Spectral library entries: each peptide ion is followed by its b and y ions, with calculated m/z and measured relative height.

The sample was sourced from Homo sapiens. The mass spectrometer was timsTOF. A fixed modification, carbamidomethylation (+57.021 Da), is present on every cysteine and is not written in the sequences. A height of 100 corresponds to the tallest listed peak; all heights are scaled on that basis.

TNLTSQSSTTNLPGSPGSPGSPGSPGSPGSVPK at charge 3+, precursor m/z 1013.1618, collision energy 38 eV
244.17 = 59 y2
533.78 = 82 y12^2+
654.33 = 92 y15^2+
671.37 = 94 y7
774.89 = 100 y18^2+
846.91 = 56 y20^2+
895.44 = 72 y21^2+
969.50 = 57 y11
1066.55 = 67 y12
1248.61 = 47 b12
1307.66 = 34 y15
1489.71 = 44 b15

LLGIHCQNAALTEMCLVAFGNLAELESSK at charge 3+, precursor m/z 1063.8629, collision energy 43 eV
321.18 = 43 y3
450.22 = 28 y4
563.30 = 30 y5
596.32 = 55 b11^2+
633.32 = 46 y12^2+
646.84 = 46 b12^2+
682.86 = 94 y13^2+
692.35 = 14 y6
694.37 = 39 b6
711.36 = 66 b13^2+
763.38 = 44 y7
856.90 = 17 b15^2+
913.44 = 72 b16^2+
962.98 = 35 b17^2+
990.51 = 15 y9
998.49 = 38 b18^2+
999.98 = 78 y18^2+
1047.53 = 96 y10
1072.03 = 100 b19^2+
1078.55 = 62 b10
1191.63 = 52 b11
1194.60 = 46 y11
1265.64 = 28 y12
1328.62 = 70 y24^2+
1364.71 = 33 y13
1478.72 = 38 b27^2+

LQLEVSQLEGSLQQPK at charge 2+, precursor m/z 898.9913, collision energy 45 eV
242.15 = 77 b2
244.17 = 69 y2
355.23 = 58 b3
372.22 = 49 y3
484.28 = 75 b4
500.28 = 93 y4
583.34 = 100 b5
613.37 = 67 y5
670.38 = 42 b6
700.40 = 73 y6
757.42 = 65 y7
886.46 = 53 y8
911.52 = 22 b8
999.55 = 45 y9
1040.56 = 39 b9
1127.61 = 36 y10
1184.62 = 40 b11
1214.64 = 40 y11
1313.71 = 55 y12
1442.75 = 28 y13

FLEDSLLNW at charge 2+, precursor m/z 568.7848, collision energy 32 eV
319.14 = 74 y2
390.20 = 100 b3
432.22 = 77 y3
545.31 = 42 y4
592.26 = 95 b5
632.34 = 91 y5
705.35 = 28 b6
818.43 = 96 b7

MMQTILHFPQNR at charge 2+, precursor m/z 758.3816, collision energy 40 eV
263.09 = 56 b2
391.15 = 49 b3
492.19 = 30 b4
514.27 = 100 y4
605.28 = 53 b5
661.34 = 53 y5
718.36 = 44 b6
798.40 = 45 y6
855.42 = 33 b7
911.48 = 9 y7
1002.49 = 52 b8
1024.57 = 37 y8
1253.67 = 52 y10

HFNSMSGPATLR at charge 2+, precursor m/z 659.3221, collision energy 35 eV
285.13 = 94 b2
399.18 = 60 b3
486.21 = 50 b4
557.34 = 66 y5
614.36 = 69 y6
617.25 = 54 b5
701.39 = 100 y7
761.30 = 57 b7
832.43 = 70 y8
919.47 = 66 y9
1033.51 = 44 y10
1180.58 = 59 y11

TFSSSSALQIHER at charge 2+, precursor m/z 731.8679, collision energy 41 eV
249.12 = 48 b2
336.16 = 75 b3
423.19 = 62 b4
441.22 = 100 y3
554.30 = 62 y4
668.29 = 62 b7
682.36 = 95 y5
795.45 = 65 y6
866.48 = 79 y7
953.52 = 51 y8
1040.55 = 70 y9
1127.58 = 95 y10
1214.61 = 60 y11

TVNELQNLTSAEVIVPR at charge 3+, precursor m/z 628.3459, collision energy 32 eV
371.24 = 73 y3
444.21 = 100 b4
484.32 = 76 y4
557.29 = 38 b5
583.39 = 7 y5
685.35 = 44 b6
712.44 = 99 y6
783.47 = 44 y7
870.50 = 98 y8
912.48 = 34 b8
971.55 = 33 y9
1198.68 = 38 y11

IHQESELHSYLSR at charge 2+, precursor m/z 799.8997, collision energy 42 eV
262.15 = 71 y2
375.24 = 30 y3
379.21 = 62 b3
508.25 = 52 b4
538.30 = 8 y4
625.33 = 100 y5
724.33 = 36 b6
762.39 = 38 y6
837.41 = 25 b7
875.47 = 52 y7
1004.52 = 47 y8
1091.55 = 44 y9
1220.59 = 41 y10
1224.56 = 41 b10
1348.65 = 23 y11

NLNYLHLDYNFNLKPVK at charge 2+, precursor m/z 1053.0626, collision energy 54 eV
342.18 = 68 b3
343.23 = 37 y3
471.33 = 59 y4
505.24 = 100 b4
618.32 = 60 b5
755.38 = 26 b6
868.47 = 79 b7
1237.66 = 59 y10
1487.80 = 24 y12
1521.71 = 99 b12